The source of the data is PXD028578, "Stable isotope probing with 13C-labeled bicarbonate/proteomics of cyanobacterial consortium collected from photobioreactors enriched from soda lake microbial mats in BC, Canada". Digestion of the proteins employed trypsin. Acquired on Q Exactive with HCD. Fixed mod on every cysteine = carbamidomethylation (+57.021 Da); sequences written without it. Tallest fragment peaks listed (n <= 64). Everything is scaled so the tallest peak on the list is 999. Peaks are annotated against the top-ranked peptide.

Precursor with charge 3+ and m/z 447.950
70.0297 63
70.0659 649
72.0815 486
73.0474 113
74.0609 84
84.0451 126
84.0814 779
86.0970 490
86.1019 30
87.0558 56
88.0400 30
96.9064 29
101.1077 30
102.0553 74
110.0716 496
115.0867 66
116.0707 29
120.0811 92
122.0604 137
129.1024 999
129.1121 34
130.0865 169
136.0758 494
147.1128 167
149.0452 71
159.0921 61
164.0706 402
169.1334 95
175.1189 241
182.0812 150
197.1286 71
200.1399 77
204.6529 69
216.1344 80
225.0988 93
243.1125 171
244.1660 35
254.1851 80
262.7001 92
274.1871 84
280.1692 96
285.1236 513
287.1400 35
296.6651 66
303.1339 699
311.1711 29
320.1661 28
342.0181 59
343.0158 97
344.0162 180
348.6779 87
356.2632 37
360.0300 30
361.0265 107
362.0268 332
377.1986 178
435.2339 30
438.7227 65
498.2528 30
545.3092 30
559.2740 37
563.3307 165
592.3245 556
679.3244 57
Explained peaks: 147.1128 y1; 74.0609 y1(2+); 244.1660 y2; 563.3307 y4; 129.1024 b2(2+); 356.2632 b3; 130.0865 y1-NH3; 101.1077 a1; 311.1711 internal PVN; 70.0659 immonium P; 72.0815 immonium V; 84.0814 immonium K-NH3; 86.0970 immonium L/I; 87.0558 immonium N; 129.1121 immonium R; 136.0758 immonium Y
Matches:
- KKVPVNIYRPK - 95%
Matched intensity: 42%; Measured neutral mass: 1340.828 Da; Stretches of unproven order: P4-I7, Y8-R9